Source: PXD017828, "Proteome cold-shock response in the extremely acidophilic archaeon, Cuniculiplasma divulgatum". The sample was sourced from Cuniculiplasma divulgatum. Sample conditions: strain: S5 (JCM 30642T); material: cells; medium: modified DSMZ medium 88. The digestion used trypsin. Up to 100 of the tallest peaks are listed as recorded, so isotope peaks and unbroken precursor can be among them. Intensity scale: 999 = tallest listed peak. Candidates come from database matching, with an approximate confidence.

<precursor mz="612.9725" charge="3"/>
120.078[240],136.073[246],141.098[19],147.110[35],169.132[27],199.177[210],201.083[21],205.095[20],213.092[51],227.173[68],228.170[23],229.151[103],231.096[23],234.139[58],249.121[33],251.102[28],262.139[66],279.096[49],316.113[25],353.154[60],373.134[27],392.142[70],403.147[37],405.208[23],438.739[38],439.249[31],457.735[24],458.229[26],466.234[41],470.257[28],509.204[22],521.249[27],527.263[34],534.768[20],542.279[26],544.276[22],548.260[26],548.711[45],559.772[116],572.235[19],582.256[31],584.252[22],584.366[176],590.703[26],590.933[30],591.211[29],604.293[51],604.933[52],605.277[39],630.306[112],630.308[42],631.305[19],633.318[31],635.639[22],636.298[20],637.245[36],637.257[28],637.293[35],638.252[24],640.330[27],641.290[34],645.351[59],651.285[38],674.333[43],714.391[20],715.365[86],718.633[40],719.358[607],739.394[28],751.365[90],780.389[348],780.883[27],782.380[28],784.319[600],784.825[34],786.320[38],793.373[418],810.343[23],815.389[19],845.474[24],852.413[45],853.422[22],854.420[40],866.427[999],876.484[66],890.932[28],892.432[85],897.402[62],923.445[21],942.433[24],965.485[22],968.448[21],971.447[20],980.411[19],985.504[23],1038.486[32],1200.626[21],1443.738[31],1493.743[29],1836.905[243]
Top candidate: MKPVELTDATFNDEVK
Chance of being right: 0.80
Alternative assignments: another sequence or form (prob. 0.20)
Measured neutral mass: 1835.896 Da
Peak assignments:
| m/z | ion |
|---|---|
| 604.29 | y5 |
| 751.37 | y6 |
| 852.41 | y7 |
| 923.45 | y8 |
| 1038.49 | y9 |
| 457.74 | b8 2+ |
| 985.50 | b9 |
| 674.33 | b12 2+ |
| 228.17 | y2-H2O |
| 229.15 | y2-NH3 |
| 780.39 | y14-H2O 2+ |
| 534.77 | b10-H2O 2+ |
| 1836.91 | p |
| 120.08 | F immonium |
| 853.42 | y7 iso1 |